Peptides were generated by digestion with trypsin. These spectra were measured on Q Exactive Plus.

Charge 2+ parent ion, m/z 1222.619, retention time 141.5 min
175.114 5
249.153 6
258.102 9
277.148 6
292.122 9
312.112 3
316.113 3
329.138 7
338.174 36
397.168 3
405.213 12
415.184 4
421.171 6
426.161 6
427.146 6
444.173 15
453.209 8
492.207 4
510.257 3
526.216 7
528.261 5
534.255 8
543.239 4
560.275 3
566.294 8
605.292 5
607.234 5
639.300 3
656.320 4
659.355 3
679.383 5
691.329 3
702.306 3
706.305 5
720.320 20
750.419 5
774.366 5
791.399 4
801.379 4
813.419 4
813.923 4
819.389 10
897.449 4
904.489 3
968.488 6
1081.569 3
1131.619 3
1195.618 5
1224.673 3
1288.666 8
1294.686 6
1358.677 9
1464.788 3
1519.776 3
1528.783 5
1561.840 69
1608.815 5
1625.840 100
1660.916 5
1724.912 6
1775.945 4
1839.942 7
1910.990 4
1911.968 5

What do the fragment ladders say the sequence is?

The precursor is at m/z 1222.619, its charge is 2+, and its neutral mass is 2443.223 Da.

y ladder (C-terminus first), start = water + proton (19.018):
y ion 453.209: +434.191 = a gap that this step does not resolve
y ion 566.294: +113.085 = L/I
y ion 679.383: +113.089 = L/I
y ion 750.419: +71.036 = A
y ion 897.449: +147.030 = M(+15.99)
y ion 968.488: +71.039 = A
y ion 1081.569: +113.081 = L/I
y ion 1195.618: +114.049 = N
y ion 1358.677: +163.059 = Y
y ion 1528.783: +170.106 = perhaps A + V, or G + L/I (order unknown)
y ion 1625.840: +97.057 = P
y ion 1724.912: +99.072 = V
y ion 1839.942: +115.030 = D
Gap from the last y ion to MH+: 604.29 = a gap that this step does not resolve

b series | from N-terminus | start H+ (1.007):
b ion 405.213: +404.206 = a gap that this step does not resolve
b ion 534.255: +129.042 = E
b ion 605.292: +71.037 = A
b ion 720.320: +115.028 = D
b ion 819.389: +99.069 = V

What the steps support is [gap 404.206]EADVP[gap 170.106]YNLAM[Oxidation]ALL[gap 434.191]; they leave the rest open. Leu and Ile weigh the same, so both are written L.

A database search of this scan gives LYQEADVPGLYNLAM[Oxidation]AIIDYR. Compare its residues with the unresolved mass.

Gap 404.206 -> LYQ (404.206)
Gap 170.106 -> GL (170.106)
Gap 434.191 -> DYR (434.191)
Its calculated mass is 2443.209 Da, and the precursor gives 2443.223.

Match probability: 90%
Ions assigned: 1625.840: y14; 1561.840: y14-CH4SO; 720.320: b6; 444.173: QEAD internal; 405.213: b3; 819.389: b7; 1358.677: y11; 566.294: y4; 453.209: y3; 534.255: b4; 1839.942: y16; 421.171: YQE internal; 968.488: y8; 1294.686: y11-CH4SO; 1724.912: y15; 1195.618: y10; 605.292: b5; 750.419: y6; 679.383: y5; 1608.815: y14-NH3; 1660.916: y15-CH4SO; 1528.783: y13; 813.923: y14++ isotope; 1775.945: y16-CH4SO; 897.449: y7; 492.207: YQEA internal; 791.399: a7; 801.379: b7-H2O; 415.184: EADV internal; 813.419: y14++; 904.489: y8-CH4SO; 1131.619: y10-CH4SO; 316.113: EAD internal; 1464.788: y13-CH4SO; 1081.569: y9; 702.306: b6-H2O